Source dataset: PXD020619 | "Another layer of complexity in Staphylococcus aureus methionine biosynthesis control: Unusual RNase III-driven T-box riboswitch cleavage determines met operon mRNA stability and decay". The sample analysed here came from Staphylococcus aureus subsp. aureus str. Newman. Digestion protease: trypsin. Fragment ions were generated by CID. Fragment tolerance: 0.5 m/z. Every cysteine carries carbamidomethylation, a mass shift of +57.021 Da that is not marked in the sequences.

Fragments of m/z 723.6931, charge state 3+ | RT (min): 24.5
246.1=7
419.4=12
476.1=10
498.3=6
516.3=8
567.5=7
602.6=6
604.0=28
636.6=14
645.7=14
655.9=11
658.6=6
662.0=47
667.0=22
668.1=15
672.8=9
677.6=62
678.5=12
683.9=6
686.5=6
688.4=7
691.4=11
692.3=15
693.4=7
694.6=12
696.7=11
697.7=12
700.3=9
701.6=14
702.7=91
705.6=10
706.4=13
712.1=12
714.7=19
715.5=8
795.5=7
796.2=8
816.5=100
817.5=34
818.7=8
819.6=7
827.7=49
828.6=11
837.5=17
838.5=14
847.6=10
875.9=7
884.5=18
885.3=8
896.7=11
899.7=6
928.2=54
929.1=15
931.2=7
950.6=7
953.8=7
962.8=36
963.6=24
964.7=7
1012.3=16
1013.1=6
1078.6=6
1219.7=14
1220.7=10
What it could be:
1. ADKSNPSHIGAQM(ox)PGSVTEVK, probability 99%
Molecular formula: C90H149N27O33S
Calculated monoisotopic mass: 2168.0532 Da
Mass error: +2.0 ppm
Intensity explained: 54%
Cleavages seen: 12 of 20
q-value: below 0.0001
Protein match: Pyruvate carboxylase (pycA, A0A0H3JRU9)
Protein's organism: Staphylococcus aureus
Measured neutral mass: 2168.057 Da
Residues whose order the peaks leave open: A1-D2, P6-H8, G10-A11, P14-V17, T18-E19
Identified fragments:
m/z 246.1: y2
m/z 816.5: y8
m/z 1219.7: y12
m/z 667.0: y13++
m/z 827.7: y16++
m/z 884.5: y17++
m/z 928.2: y18++
m/z 662.0: y19+++
m/z 516.3: b5
m/z 837.5: b8
m/z 419.4: b8++
m/z 950.6: b9
m/z 1078.6: b11
m/z 604.0: b12++
m/z 677.6: b13++
m/z 847.6: b17++
m/z 962.8: b19++
m/z 1012.3: b20++
m/z 498.3: b5-H2O
m/z 476.1: b9++ or y4
m/z 700.3: b7 or y20+++
m/z 817.5: y8 isotope
m/z 1220.7: y12 isotope